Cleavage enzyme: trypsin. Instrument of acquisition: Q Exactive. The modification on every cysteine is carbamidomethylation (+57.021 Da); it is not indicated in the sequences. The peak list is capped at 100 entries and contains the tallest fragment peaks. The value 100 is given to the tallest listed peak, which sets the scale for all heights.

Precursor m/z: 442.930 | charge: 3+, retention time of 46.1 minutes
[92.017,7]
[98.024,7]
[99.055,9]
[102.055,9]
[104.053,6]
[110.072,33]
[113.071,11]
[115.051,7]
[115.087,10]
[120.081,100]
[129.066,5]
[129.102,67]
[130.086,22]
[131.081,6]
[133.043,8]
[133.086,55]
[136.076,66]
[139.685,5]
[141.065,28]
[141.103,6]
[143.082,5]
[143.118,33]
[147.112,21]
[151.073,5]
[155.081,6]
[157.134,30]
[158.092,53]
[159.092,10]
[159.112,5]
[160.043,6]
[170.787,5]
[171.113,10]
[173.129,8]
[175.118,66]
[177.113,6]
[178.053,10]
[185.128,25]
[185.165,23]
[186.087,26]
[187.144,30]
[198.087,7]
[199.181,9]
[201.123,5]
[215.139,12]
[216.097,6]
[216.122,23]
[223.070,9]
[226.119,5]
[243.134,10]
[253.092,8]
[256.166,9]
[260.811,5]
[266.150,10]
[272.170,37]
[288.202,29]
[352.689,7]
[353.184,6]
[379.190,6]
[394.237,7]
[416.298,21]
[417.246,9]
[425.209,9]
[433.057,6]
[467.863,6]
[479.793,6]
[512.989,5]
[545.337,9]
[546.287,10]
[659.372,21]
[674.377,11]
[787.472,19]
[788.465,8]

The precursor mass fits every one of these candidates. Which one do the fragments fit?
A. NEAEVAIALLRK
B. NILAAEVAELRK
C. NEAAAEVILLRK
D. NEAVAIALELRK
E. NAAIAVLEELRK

Choose E, NAAIAVLEELRK. A count of matched b and y ions gives 2 for A, 3 for B, 2 for C, 3 for D and 7 for E.

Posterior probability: 0.85
Next best: KNAAIAVLEELR, probability 0.15
Fragment annotation (best match):
* 147.112 = y1
* 416.298 = y3
* 545.337 = y4
* 674.377 = y5
* 787.472 = y6
* 394.237 = y6++
* 186.087 = b2
* 129.102 = y1-H2O
* 130.086 = y1-NH3
* 353.184 = b4-NH3
* 158.092 = a2
* 102.055 = imm E